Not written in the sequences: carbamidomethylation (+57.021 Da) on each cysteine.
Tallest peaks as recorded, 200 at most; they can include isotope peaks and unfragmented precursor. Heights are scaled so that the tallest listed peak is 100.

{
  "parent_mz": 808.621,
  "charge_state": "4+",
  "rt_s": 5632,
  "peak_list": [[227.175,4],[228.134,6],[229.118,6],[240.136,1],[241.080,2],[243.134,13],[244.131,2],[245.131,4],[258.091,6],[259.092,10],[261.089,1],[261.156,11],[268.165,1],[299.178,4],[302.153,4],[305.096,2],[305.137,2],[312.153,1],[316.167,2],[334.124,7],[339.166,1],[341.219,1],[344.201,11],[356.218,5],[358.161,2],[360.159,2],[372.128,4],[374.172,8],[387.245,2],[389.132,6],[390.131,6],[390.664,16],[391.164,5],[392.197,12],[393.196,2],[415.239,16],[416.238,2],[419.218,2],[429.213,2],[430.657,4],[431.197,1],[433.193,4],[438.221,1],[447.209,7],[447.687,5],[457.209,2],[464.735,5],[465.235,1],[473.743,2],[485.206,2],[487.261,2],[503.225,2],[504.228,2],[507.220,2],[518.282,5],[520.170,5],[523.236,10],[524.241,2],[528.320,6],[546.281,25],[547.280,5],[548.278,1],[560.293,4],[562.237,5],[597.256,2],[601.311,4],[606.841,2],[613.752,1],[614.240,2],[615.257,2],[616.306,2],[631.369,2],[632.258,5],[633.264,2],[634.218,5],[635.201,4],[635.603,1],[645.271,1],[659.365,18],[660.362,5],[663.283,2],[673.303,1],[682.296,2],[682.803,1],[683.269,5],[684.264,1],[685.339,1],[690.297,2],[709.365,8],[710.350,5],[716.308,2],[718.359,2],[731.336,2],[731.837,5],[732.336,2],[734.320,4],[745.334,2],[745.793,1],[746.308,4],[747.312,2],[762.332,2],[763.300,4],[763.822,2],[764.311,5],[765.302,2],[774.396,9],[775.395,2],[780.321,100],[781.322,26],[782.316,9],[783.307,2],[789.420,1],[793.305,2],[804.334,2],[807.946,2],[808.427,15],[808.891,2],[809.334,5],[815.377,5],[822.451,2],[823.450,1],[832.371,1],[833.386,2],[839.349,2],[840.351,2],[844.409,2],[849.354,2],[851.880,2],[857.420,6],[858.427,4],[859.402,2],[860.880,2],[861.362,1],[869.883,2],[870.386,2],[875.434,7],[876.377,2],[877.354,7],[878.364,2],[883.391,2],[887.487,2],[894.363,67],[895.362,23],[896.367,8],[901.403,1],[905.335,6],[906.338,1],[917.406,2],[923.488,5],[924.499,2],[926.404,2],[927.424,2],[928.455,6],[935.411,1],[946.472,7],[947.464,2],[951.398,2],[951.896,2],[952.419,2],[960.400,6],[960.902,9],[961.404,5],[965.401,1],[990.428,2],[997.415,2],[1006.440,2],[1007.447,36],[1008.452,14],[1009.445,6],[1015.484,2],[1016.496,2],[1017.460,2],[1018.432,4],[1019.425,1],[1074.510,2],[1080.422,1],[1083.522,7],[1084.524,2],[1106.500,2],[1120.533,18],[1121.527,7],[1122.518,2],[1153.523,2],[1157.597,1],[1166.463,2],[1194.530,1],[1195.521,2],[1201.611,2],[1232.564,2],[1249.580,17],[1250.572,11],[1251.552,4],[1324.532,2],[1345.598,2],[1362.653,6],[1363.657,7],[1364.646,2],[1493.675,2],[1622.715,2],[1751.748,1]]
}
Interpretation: IVMAMIDTACSSTVEEMLELLNPCMMNK (99%)
PTMs: only the fixed ones | Elemental formula: C133H227N33O45S7 | Backbone bonds with an ion: 18 of 27 | Protein's organism: Psylliodes chrysocephalus | Order taken from the database: I1-M3, S11-M17, N27-K28
Fragment ions:
m/z 227.175: internal LL
m/z 228.134: internal LN
m/z 229.118: internal ID
m/z 241.080: internal EE-H2O
m/z 243.134: internal LE
m/z 244.131: y2-NH3
m/z 245.131: internal MI
m/z 258.091: internal PC
m/z 259.092: internal EE
m/z 261.089: internal EM
m/z 261.156: y2
m/z 302.153: internal VMA
m/z 316.167: internal AMI
m/z 334.124: internal MAM
m/z 341.219: internal LLN
m/z 344.201: b3
m/z 356.218: internal LEL
m/z 358.161: internal VEE
m/z 360.159: internal MID
m/z 374.172: internal EML
m/z 387.245: a4
m/z 389.132: internal PCM
m/z 390.131: internal EEM
m/z 390.664: y6++
m/z 391.164: y6++ M+1
m/z 392.197: y3
m/z 393.196: y3 M+1
m/z 415.239: b4
m/z 416.238: b4 M+1
m/z 431.197: internal AMID
m/z 433.193: internal VMAM
m/z 447.209: internal MAMI
m/z 447.687: y7++
m/z 487.261: internal MLEL
m/z 518.282: a5
m/z 520.170: internal PCMM
m/z 523.236: y4
m/z 524.241: y4 M+1
m/z 546.281: b5
m/z 547.280: b5 M+1
m/z 548.278: b5 M+2
m/z 631.369: a6
m/z 634.218: internal PCMMN
m/z 659.365: b6
m/z 683.269: y5
m/z 763.300: y6-NH3
m/z 774.396: b7
m/z 775.395: b7 M+1
m/z 780.321: y6
m/z 781.322: y6 M+1
m/z 857.420: b8-H2O
m/z 858.427: b8-H2O M+1
m/z 875.434: b8
m/z 894.363: y7
m/z 895.362: y7 M+1
m/z 896.367: y7 M+2
m/z 917.406: y15-NH3++
m/z 928.455: b9-H2O
m/z 946.472: b9
m/z 990.428: y8-NH3
m/z 1007.447: y8
m/z 1008.452: y8 M+1
m/z 1106.500: b10
m/z 1120.533: y9
m/z 1121.527: y9 M+1
m/z 1232.564: y10-NH3
m/z 1249.580: y10
m/z 1250.572: y10 M+1
m/z 1362.653: y11
m/z 1363.657: y11 M+1

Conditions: The sample comes from Psylliodes chrysocephalus. Sample conditions: material: whole body, adult females (pool of 4). Digestion was done with trypsin. For these measurements the instrument was Q Exactive and fragmentation was done by HCD.